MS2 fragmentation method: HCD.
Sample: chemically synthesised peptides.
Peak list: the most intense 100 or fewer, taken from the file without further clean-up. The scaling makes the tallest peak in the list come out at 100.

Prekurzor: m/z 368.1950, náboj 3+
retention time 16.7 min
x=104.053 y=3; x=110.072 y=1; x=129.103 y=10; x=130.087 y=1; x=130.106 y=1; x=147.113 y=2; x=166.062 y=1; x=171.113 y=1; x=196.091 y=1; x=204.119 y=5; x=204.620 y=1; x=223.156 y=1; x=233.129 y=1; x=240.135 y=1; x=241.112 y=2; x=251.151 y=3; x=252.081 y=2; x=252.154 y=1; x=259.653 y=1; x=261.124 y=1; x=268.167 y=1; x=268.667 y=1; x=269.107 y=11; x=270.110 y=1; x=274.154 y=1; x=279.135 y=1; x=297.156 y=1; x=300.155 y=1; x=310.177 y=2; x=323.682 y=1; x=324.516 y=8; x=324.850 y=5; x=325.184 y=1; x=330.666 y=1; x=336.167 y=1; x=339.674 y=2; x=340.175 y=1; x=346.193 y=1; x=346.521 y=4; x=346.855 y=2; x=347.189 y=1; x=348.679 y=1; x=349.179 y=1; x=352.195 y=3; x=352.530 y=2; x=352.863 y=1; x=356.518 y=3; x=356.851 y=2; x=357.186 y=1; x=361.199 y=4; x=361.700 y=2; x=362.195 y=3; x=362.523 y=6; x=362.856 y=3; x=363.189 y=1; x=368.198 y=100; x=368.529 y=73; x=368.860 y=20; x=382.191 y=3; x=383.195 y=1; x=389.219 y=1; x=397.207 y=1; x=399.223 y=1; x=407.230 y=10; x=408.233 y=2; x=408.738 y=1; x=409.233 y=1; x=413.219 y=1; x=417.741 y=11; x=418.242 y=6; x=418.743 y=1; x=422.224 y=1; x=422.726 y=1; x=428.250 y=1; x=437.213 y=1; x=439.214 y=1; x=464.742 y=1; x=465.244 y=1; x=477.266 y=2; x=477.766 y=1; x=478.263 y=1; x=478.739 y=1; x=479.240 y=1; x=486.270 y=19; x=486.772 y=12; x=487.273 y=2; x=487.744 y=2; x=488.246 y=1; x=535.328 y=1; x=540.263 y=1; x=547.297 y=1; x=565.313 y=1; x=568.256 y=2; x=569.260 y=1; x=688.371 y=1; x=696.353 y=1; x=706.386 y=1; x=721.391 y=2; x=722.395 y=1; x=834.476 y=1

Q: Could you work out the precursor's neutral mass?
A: 1101.563 Da, from (m/z − 1.00728) × 3.

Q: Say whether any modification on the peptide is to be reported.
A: No modification to report.

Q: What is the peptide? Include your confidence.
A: MHLGEKPYK (99%)

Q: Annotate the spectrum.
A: 104.053: Imm-M | 110.072: Imm-H | 129.103: y1-H2O | 130.087: y1-NH3 | 130.106: y1-H2O+i | 147.113: y1 | 171.113: internal LG | 204.119: y3^2 | 204.620: y3^2+i | 223.156: internal HL-CO | 233.129: internal PY-CO | 241.112: a2 | 251.151: internal HL | 252.154: internal HL+i | 259.653: y4-NH3^2 | 261.124: internal PY | 268.167: y4^2 | 268.667: y4^2+i | 269.107: b2 | 270.110: b2+i | 300.155: internal LGE | 310.177: y2 | 323.682: y5-H2O^2 | 324.516: y8^3 | 324.850: y8^3+i | 325.184: y8^3+2i | 339.674: b6-H2O^2 | 340.175: b6-H2O^2+i | 348.679: b6^2 | 349.179: b6^2+i | 352.195: y6-H2O^2 | 361.199: y6^2 | 361.700: y6^2+i | 362.195: p-H2O^3 | 362.523: p-NH3^3 | 362.856: p-NH3^3+i | 363.189: p-NH3^3+2i | 368.198: p^3 | 368.529: p^3+i | 368.860: p^3+2i | 382.191: b3 | 383.195: b3+i | 389.219: y3-H2O | 397.207: b7^2 | 407.230: y3 | 408.233: y3+i | 409.233: y3+2i | 417.741: y7^2 | 418.242: y7^2+i | 418.743: y7^2+2i | 428.250: internal LGEK | 437.213: internal HLGE | 439.214: b4 | 477.266: y8-H2O^2 | 477.766: y8-H2O^2+i | 478.263: y8-H2O^2+2i | 478.739: b8^2 | 479.240: b8^2+i | 486.270: y8^2 | 486.772: y8^2+i | 487.273: y8^2+2i | 535.328: y4 | 540.263: a5 | 568.256: b5 | 569.260: b5+i | 696.353: b6 | 721.391: y6 | 722.395: y6+i | 834.476: y7